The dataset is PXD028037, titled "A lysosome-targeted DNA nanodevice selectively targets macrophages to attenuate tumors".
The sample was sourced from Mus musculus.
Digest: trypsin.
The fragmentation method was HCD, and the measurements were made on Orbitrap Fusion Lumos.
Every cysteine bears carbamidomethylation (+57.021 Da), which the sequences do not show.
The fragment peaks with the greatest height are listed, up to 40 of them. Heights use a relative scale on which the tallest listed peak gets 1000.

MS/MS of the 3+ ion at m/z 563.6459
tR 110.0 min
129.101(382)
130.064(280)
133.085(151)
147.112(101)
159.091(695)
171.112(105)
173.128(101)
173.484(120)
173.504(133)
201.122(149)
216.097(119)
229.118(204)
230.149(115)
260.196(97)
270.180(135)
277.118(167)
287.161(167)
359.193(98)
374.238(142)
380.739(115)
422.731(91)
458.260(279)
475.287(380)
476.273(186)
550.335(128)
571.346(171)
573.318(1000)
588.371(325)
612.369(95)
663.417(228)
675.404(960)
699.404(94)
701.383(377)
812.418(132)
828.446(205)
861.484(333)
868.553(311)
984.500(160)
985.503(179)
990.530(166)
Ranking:
1) TKEVIQEWSLTNIK	0.99
PTMs: none
Molecular formula: C76H125N19O24
Precursor mass error: +0.8 ppm
Explained intensity: 56%
Backbone bonds with an ion: 12 of 13
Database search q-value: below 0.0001
Species: Mus musculus
Precursor neutral mass: 1687.916 Da
Order taken from the database: T1-K2
Assigned peaks: y6+ at 675.404; imm. W at 159.091; y1-H2O+ at 129.101; y4+ at 475.287; y7+ at 861.484; y5+ at 588.371; b4+ at 458.260; b7+ at 828.446; EV internal at 229.118; b5+ at 571.346; y8+ at 990.530; SL internal at 201.122; y3+ at 374.238; TN internal at 216.097; b2+ at 230.149; SL-CO internal at 173.128; y1+ at 147.112; b3+ at 359.193; y2+ at 260.196; b6+ at 699.404; y7-NH3++ at 422.731